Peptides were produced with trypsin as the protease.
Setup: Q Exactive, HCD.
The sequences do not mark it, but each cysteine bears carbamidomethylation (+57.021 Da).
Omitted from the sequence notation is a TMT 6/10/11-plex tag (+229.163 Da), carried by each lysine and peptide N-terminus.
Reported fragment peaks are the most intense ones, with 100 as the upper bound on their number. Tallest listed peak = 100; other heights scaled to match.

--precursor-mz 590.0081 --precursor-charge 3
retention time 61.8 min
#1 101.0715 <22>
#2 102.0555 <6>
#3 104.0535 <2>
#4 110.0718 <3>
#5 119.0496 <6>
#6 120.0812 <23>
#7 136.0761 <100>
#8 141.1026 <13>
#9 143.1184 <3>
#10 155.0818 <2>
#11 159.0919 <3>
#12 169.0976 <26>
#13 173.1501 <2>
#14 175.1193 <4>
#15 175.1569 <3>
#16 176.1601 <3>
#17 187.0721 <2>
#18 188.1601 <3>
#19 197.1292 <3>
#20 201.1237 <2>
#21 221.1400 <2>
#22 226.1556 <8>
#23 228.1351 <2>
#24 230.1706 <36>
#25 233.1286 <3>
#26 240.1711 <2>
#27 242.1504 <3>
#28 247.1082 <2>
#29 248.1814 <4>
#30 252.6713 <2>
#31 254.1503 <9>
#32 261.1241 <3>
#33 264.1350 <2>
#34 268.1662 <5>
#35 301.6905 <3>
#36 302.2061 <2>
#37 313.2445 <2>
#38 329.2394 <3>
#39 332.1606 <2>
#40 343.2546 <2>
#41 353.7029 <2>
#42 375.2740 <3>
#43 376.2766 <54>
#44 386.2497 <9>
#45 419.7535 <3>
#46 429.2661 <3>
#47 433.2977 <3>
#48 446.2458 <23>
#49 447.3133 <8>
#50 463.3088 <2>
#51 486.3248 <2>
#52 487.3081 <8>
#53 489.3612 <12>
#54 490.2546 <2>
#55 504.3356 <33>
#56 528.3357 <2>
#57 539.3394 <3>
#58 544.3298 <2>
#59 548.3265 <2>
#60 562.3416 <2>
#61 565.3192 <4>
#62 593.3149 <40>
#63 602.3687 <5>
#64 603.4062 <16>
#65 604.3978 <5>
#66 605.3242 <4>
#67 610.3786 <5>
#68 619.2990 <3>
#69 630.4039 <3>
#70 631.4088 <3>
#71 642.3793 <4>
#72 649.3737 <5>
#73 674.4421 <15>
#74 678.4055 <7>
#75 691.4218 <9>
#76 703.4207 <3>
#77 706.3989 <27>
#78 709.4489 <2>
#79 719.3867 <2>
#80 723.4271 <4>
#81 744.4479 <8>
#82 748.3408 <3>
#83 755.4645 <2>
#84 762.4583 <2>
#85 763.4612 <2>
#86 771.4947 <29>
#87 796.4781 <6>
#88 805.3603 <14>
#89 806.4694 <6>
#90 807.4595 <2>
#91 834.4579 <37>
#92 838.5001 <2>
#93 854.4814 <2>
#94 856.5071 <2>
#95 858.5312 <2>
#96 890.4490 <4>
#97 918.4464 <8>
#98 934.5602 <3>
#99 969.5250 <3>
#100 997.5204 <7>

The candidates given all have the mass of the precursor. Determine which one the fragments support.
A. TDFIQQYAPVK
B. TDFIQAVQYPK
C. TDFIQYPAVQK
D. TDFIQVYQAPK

Candidate C. Matched b and y fragment ions: 7 for A, 7 for B, 14 for C and 7 for D.

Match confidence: 0.99
Fragment ions:
- Q immonium, 101.0715
- F immonium, 120.0812
- Y immonium, 136.0761
- int(PA-CO), 141.1026
- int(PA), 169.0976
- int(VQ), 228.1351
- tag ion, 230.1706
- int(YP-CO), 233.1286
- int(IQ), 242.1504
- y2++, 252.6713
- int(YP), 261.1241
- int(PAV), 268.1662
- y3++, 302.2061
- int(YPA), 332.1606
- y1, 376.2766
- y5++, 386.2497
- b2, 446.2458
- y2-H2O, 486.3248
- y2-NH3, 487.3081
- y2, 504.3356
- a3, 565.3192
- b3, 593.3149
- y3, 603.4062
- y4, 674.4421
- a4, 678.4055
- b4, 706.3989
- y5, 771.4947
- b5, 834.4579
- y6, 934.5602
- a6, 969.5250
- b6, 997.5204